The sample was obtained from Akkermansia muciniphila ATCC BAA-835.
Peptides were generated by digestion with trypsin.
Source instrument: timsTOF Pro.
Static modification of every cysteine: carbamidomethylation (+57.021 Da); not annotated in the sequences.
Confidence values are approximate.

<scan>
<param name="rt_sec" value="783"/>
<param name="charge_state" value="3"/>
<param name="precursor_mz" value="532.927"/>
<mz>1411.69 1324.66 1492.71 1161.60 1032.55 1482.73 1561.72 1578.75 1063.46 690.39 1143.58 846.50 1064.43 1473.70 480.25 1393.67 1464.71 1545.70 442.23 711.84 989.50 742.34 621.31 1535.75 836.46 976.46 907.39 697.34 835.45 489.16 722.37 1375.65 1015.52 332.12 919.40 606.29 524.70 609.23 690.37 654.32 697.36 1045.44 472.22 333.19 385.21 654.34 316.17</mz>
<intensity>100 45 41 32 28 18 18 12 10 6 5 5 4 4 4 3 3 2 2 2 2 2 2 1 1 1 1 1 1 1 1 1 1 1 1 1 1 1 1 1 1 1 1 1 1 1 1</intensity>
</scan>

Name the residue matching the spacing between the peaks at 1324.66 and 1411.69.
That is a gap of 87.03, so it matches serine (S) (residue mass 87.03).

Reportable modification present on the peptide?
No, there is none to report.

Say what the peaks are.
333.19 -> y3; 472.22 -> int. EGER; 480.25 -> y4; 654.32 -> y11-NH3 2+; 690.39 -> y6; 697.34 -> y12-H2O 2+; 711.84 -> b13 2+; 846.50 -> y7; 907.39 -> b8; 1015.52 -> y9-NH3; 1032.55 -> y9; 1143.58 -> y10-H2O; 1161.60 -> y10; 1324.66 -> y11; 1393.67 -> y12-H2O; 1411.69 -> y12; 1464.71 -> y13-H2O; 1482.73 -> y13

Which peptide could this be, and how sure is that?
{"NASYEGERPLFASR": "99%"}

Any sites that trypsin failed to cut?
No.

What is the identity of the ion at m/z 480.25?
mz=480.25; ion=y4; description=the last 4 residues (FASR), charge 1+

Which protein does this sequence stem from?
DUF3737 domain-containing protein (Amuc_1797, B2UN04), residues 8 to 21.

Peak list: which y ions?
y3, y4, y6, y7, y9, y10, y11, y12 and y13.